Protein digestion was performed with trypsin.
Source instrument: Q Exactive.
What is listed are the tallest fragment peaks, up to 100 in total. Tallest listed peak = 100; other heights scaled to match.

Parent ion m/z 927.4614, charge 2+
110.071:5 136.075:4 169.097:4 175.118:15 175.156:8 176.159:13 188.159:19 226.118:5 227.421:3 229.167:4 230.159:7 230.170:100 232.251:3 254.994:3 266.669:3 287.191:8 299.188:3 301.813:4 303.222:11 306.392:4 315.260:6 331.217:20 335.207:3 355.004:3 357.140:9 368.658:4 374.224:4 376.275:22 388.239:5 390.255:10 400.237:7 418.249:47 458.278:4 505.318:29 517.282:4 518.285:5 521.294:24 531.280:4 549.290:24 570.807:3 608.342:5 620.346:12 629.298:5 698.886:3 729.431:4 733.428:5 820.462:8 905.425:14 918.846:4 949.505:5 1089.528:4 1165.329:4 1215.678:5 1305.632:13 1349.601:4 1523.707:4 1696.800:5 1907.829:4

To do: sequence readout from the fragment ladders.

Converting the precursor at m/z 927.4614 (2+) to neutral mass gives 1852.908 Da.

From the C-terminus, the y series, with water plus one proton (19.018) as its origin:
y1 376.275: +357.257 = K(+229.16)
y2 505.318: +129.043 = E
y3 620.346: +115.028 = D
y4 733.428: +113.082 = L/I
y5 820.462: +87.034 = S
y6 949.505: +129.043 = E
y? 1305.632: +356.127 = unidentified residues
y? 1523.707: +218.075 = a gap, perhaps A + M(+15.99), or M + S
Intact peptide (MH+) less the final y ion: 330.21 = T with the terminal +229.16

Take a proton (1.007) as the start and read the b series from the N-terminus:
b1 331.217: +330.210 = T with the terminal +229.16
b2 418.249: +87.032 = S
b3 549.290: +131.041 = M
b? 905.425: +356.135 = unidentified residues
b? 1349.601: +444.176 = unidentified residues
Step from the final b ion to the whole peptide (MH+ - H2O): 486.30 = a gap, perhaps E + K(+229.16)

These steps get as far as [TMT6plex]-TSM[gap 356.135]ESLDEK[TMT6plex], leaving the gaps open. Leu and Ile weigh the same, so both are written L.

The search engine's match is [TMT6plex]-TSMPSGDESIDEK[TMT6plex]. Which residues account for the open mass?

356.135 = PSGD (calculated 356.133)
Peptide mass: 1852.913 Da (calculated).

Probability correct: 99%
Identified fragments:
- tag ion, 230.170
- a1, 303.222
- b1, 331.217
- PSGD internal, 357.140
- y1, 376.275
- a2, 390.255
- b2-H2O, 400.237
- b2, 418.249
- y2, 505.318
- a3, 521.294
- b3-H2O, 531.280
- b3, 549.290
- y3, 620.346
- y4, 733.428
- y5, 820.462
- b7, 905.425
- y6, 949.505
- y10, 1305.632
- b11, 1349.601
- y12, 1523.707